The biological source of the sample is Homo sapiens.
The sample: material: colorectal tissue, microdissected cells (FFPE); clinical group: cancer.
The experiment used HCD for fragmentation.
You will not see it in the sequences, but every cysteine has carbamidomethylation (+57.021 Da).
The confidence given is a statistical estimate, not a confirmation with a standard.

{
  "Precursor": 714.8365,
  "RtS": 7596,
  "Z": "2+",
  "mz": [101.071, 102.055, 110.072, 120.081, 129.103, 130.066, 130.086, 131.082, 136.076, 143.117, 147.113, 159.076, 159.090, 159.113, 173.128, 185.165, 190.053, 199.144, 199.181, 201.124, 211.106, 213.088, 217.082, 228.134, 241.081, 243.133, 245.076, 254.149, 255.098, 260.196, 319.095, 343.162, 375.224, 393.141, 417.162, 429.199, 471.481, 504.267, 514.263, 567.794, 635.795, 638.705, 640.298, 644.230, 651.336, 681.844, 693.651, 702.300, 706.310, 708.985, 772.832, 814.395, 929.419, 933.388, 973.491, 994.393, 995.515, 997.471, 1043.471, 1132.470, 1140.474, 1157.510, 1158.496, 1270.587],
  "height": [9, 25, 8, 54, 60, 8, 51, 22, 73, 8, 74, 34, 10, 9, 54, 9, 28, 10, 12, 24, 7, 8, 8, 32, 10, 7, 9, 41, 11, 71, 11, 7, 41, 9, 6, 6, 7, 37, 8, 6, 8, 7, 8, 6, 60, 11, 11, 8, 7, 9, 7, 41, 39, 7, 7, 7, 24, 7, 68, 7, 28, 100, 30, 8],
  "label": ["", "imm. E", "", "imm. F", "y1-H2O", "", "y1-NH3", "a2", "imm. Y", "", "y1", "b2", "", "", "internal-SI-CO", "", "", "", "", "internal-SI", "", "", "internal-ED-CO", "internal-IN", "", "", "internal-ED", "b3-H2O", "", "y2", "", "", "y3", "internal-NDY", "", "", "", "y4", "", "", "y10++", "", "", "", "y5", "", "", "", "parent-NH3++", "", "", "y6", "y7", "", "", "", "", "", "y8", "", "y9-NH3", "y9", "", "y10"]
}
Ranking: {"ASINNDYFEDLK": "99%"}
Modified residues: none
Formula: C63H93N15O23
Theoretical neutral mass: 1427.6569 Da
Precursor mass error: +1.1 ppm
Explained intensity: 75%
Bond coverage: 10 of 11
Stretches of unproven order: A1-S2